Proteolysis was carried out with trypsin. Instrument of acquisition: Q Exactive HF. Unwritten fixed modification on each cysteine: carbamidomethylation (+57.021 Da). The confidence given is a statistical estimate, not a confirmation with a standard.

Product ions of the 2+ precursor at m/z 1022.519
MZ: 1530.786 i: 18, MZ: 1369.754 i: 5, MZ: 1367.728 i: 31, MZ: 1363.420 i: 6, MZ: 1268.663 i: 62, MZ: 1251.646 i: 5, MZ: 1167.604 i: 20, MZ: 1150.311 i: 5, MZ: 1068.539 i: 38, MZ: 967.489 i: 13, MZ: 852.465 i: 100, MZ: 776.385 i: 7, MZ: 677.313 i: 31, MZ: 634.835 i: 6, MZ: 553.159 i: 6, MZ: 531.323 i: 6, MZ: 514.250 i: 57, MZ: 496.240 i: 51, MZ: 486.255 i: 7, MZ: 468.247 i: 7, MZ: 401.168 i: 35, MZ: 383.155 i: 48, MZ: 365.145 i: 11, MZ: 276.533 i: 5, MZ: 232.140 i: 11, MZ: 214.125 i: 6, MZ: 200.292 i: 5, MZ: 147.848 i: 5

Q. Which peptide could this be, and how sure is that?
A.
1) [Gln->pyro-Glu]-QTSTLYVTVTDPSHTVVGR (confidence 99%)

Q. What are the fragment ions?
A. 232.140 -> y(2), 383.155 -> b(4)-H2O, 401.168 -> b(4), 486.255 -> a(5), 496.240 -> b(5)-H2O, 514.250 -> b(5), 531.323 -> y(5), 634.835 -> y(12)²⁺, 677.313 -> b(6), 776.385 -> b(7), 852.465 -> y(8), 967.489 -> y(9), 1068.539 -> y(10), 1167.604 -> y(11), 1251.646 -> y(12)-NH3, 1268.663 -> y(12), 1367.728 -> y(13), 1530.786 -> y(14)